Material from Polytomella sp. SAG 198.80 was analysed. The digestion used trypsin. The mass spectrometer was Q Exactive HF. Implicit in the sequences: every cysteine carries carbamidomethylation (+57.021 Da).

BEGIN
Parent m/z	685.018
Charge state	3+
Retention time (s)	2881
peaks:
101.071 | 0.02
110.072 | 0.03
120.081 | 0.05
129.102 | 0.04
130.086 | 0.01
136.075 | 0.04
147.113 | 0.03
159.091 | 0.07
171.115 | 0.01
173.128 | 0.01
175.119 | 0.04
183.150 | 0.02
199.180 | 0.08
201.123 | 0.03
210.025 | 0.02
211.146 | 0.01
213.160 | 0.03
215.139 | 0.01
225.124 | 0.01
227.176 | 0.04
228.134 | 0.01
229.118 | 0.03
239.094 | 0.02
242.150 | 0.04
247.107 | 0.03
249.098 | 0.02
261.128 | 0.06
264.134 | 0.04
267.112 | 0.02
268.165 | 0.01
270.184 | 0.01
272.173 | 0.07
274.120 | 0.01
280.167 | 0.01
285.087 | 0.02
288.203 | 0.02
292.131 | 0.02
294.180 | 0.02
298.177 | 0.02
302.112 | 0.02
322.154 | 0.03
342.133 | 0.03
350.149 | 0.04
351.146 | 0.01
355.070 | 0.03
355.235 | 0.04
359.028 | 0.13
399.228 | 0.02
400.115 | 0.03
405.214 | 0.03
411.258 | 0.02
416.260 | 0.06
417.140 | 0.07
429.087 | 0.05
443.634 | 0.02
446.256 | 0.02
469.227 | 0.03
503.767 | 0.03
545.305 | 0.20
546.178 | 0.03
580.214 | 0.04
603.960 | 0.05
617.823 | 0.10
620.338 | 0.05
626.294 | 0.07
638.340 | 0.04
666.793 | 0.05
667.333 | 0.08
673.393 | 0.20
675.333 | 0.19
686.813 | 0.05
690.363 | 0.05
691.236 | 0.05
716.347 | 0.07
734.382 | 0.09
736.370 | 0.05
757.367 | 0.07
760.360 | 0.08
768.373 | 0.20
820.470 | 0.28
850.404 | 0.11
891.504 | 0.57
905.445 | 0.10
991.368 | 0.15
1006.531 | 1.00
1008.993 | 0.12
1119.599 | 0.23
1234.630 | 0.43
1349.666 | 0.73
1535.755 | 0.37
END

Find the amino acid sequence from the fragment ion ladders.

The precursor ion (m/z 685.018, charge 3+) has a neutral mass of 2052.032 Da.

y series, read from the C-terminus, starting from water plus a proton (19.018):
y1 175.119: +156.101 = R
y2 288.203: +113.084 = L/I
y3 416.260: +128.057 = Q
y4 545.305: +129.045 = E
y5 673.393: +128.088 = K
y6 820.470: +147.077 = F
y7 891.504: +71.034 = A
y8 1006.531: +115.027 = D
y9 1119.599: +113.068 = L/I
y10 1234.630: +115.031 = D
y11 1349.666: +115.036 = D
y12 1535.755: +186.089 = W
Last y ion to whole peptide (MH+): 517.28 = residues not identified by this step

Beginning at a proton (1.007), read the b ions from the N-terminus:
b2 227.176: +226.169 = perhaps L/I + L/I
b3 355.235: +128.059 = Q

Joining the ladders at b 355.235 and y 1535.755: 163.06 = Y

From these steps alone: <226.169>QYWDDLDAFKEQLR. Mass does not tell L from I, so L stands for either.

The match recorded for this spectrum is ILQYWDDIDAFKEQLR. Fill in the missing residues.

- IL: calculated 226.168, observed 226.169
Whole peptide: calculated 2052.032 Da, measured 2052.032.

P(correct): 99%
Peaks accounted for: y8 at 1006.531, y11 at 1349.666, y7 at 891.504, y10 at 1234.630, y12 at 1535.755, y6 at 820.470, y9 at 1119.599, y4 at 545.305, y12²⁺ at 768.373, y5 at 673.393, y11²⁺ at 675.333, y10²⁺ at 617.823, a2 at 199.180, int WDD at 417.140, immonium W at 159.091, y3 at 416.260, immonium F at 120.081, immonium Y at 136.075, int LQ at 242.150, y1 at 175.119, b2 at 227.176, int YW at 350.149, int QY-CO at 264.134, b3 at 355.235, int DI at 229.118, y8²⁺ at 503.767, int DI-CO at 201.123, int YW-CO at 322.154, int LQY at 405.214, y7²⁺ at 446.256, y3-NH3 at 399.228, y2 at 288.203, int QY at 292.131, immonium Q at 101.071, int WD at 302.112, int WD-CO at 274.120